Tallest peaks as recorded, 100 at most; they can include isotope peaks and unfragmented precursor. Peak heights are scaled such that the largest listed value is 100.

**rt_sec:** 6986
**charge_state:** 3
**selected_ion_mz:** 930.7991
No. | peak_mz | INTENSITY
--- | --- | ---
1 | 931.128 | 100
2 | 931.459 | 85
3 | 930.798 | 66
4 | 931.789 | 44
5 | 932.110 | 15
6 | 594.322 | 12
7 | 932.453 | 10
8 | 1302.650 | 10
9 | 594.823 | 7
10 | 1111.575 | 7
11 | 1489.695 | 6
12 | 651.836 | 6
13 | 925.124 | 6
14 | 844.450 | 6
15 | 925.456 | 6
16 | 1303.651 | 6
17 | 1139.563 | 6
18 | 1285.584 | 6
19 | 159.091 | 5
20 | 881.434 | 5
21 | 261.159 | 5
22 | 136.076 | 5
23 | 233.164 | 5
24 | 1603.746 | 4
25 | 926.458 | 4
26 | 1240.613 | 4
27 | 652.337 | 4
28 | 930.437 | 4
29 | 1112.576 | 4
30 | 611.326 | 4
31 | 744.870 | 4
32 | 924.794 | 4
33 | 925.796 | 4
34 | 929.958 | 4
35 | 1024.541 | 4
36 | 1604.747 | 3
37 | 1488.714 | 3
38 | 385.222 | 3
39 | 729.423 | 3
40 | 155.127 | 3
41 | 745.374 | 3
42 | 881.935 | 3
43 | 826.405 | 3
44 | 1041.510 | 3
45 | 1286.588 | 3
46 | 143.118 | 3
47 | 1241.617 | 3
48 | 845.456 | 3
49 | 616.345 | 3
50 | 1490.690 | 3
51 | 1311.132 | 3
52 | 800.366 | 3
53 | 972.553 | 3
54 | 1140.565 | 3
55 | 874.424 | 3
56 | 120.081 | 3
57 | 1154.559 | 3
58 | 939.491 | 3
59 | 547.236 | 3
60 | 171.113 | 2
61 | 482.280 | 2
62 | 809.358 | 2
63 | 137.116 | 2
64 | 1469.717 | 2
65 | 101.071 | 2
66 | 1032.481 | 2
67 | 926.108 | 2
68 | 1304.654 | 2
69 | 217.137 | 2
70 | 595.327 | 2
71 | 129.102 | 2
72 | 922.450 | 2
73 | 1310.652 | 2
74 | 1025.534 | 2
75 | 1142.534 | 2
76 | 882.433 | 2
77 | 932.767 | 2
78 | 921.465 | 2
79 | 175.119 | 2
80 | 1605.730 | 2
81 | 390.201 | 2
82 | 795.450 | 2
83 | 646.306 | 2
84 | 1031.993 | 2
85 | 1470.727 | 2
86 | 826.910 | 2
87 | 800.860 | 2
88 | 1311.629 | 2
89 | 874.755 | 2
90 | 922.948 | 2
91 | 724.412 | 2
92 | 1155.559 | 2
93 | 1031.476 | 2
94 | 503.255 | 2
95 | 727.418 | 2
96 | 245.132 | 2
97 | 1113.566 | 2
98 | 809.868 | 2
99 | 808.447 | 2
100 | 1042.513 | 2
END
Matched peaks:
m/z 931.128: precursor+++ isotope
m/z 931.459: precursor+++ 2nd isotope
m/z 930.798: precursor+++
m/z 931.789: precursor+++ 3rd isotope
m/z 594.322: y10++
m/z 1302.650: b12+
m/z 594.823: y10++ isotope
m/z 1111.575: a11+
m/z 651.836: y11++
m/z 925.124: precursor-H2O+++ isotope
m/z 844.450: y7+
m/z 925.456: precursor-H2O+++ 2nd isotope
m/z 1303.651: b12+ isotope
m/z 1139.563: b11+
m/z 159.091: W immonium
m/z 136.076: Y immonium
m/z 1603.746: b14+
m/z 652.337: y11++ isotope
m/z 1112.576: a11+ isotope
m/z 744.870: b13++
m/z 924.794: precursor-H2O+++
m/z 925.796: precursor-H2O+++ 3rd isotope
m/z 1604.747: b14+ isotope
m/z 1488.714: b13+
m/z 729.423: y6+
m/z 745.374: b13++ isotope
m/z 826.405: y13++
m/z 143.118: a2+
m/z 845.456: y7+ isotope
m/z 616.345: y5+
m/z 972.553: y8+
m/z 1140.565: b11+ isotope
m/z 939.491: b9+
m/z 171.113: b2+
m/z 101.071: Q immonium
m/z 1032.481: y17++
m/z 1304.654: b12+ 2nd isotope
m/z 595.327: y10++ 2nd isotope
m/z 922.450: b9-NH3+
m/z 1310.652: y22++
m/z 921.465: b9-H2O+
m/z 175.119: y1+
m/z 826.910: y13++ isotope
m/z 1031.476: b18++
m/z 503.255: y4+
m/z 727.418: b7+
Possible sequences: {"AVTELGRPDAEYWN(+0.98)SQKDILEQAR": "very high, 99%"}
Molecular formula: C121H188N34O42 | Theoretical neutral mass: 2789.3620 Da | Precursor error: +4.8 ppm | Intensity explained: 73% | Backbone bonds with an ion: 13 of 23 | From protein: HLA class II histocompatibility antigen, DRB1 beta chain (HLA-DRB1, P01911) | Residues: 78-101 | Species: Homo sapiens

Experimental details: The sample was taken from Homo sapiens. Sample conditions: material: prostate tissue, FFPE radical prostatectomy; extract: whole cell protein extract, FASP digest; method: super-SILAC spike-in, SAX fractionation, Q Exactive. The digestion used trypsin. Acquired with HCD fragmentation.